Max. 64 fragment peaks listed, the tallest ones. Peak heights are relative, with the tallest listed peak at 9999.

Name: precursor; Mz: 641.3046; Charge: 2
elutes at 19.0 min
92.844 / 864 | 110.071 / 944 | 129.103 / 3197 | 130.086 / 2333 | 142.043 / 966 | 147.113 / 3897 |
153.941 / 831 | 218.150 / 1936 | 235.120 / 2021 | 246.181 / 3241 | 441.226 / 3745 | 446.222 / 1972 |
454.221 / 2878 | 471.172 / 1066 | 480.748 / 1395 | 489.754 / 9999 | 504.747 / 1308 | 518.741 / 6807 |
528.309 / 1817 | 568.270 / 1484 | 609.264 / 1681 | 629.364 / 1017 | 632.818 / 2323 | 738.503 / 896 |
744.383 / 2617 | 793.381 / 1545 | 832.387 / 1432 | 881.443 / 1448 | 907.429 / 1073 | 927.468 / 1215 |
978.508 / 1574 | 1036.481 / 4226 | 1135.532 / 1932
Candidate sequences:
1. TSDPHDTPNVAK (99%)
PTMs: none
Formula: C53H84N16O21
Calculated monoisotopic mass: 1280.5997 Da
Precursor mass error: -3.9 ppm
Explained intensity: 50%
Backbone bonds with an ion: 7 of 11
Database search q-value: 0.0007
Observed mass: 1280.595 Da
Stretches of unproven order: T1-D3, P8-V10
Fragment annotation:
92.844 / 864 = n/a | 110.071 / 944 = imm(H) | 129.103 / 3197 = y1-H2O | 130.086 / 2333 = y1-NH3 | 142.043 / 966 = n/a | 147.113 / 3897 = y1 |
153.941 / 831 = n/a | 218.150 / 1936 = y2 | 235.120 / 2021 = internal PH | 246.181 / 3241 = n/a | 441.226 / 3745 = y8^2+ | 446.222 / 1972 = n/a |
454.221 / 2878 = n/a | 471.172 / 1066 = n/a | 480.748 / 1395 = y9-H2O^2+ | 489.754 / 9999 = y9^2+ | 504.747 / 1308 = n/a | 518.741 / 6807 = n/a |
528.309 / 1817 = y5 | 568.270 / 1484 = n/a | 609.264 / 1681 = n/a | 629.364 / 1017 = y6 | 632.818 / 2323 = n/a | 738.503 / 896 = n/a |
744.383 / 2617 = y7 | 793.381 / 1545 = n/a | 832.387 / 1432 = n/a | 881.443 / 1448 = y8 | 907.429 / 1073 = n/a | 927.468 / 1215 = n/a |
978.508 / 1574 = y9 | 1036.481 / 4226 = n/a | 1135.532 / 1932 = n/a

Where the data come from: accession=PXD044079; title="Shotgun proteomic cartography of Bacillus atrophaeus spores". Sample origin: Bacillus atrophaeus ATCC 9372. Sample conditions: strain: ATCC 9372; material: spores; extract: SDS-PAGE single band, trypsin digest. Peptides were generated by digestion with trypsin. Which instrument? Q Exactive HF.